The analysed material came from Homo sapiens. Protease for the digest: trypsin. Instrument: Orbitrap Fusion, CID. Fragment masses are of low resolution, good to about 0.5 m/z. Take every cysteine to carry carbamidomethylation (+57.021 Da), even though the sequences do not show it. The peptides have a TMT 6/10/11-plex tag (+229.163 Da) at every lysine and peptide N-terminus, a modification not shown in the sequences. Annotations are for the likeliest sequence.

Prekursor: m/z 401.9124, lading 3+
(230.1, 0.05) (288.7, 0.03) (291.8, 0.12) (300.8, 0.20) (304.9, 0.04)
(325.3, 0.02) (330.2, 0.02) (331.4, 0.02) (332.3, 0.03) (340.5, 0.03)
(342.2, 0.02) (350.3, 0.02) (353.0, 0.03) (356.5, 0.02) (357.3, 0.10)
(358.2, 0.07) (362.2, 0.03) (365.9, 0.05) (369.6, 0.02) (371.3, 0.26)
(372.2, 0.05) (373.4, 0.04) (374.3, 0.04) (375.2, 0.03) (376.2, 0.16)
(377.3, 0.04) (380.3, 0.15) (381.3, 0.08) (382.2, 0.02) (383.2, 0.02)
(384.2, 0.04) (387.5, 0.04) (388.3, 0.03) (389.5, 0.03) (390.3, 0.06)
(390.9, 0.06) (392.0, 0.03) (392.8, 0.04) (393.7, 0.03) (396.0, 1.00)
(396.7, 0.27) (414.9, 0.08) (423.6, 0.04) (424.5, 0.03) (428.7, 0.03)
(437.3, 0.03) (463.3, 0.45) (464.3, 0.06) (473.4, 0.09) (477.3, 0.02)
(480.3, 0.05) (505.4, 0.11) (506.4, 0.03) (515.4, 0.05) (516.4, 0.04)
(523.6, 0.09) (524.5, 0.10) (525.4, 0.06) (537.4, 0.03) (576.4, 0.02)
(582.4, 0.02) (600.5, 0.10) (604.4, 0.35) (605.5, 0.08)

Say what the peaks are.
376.2: y1+ +K, 463.3: y2+ +S, 600.5: y3+ +H, 300.8: y3++, 505.4: b3+ +AGF, 604.4: b4+ +V, 371.3: b5++ +H, 396.0: prec-H2O+++, 377.3: y1+ 13C, 464.3: y2+ 13C, 506.4: b3+ 13C, 605.5: b4+ 13C

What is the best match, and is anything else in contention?
AGFVHSK (prob. 98%)

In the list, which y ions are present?
y1, y2 and y3.

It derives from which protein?
DNA excision repair protein ERCC-6-like (ERCC6L, Q2NKX8), residues 990 to 996.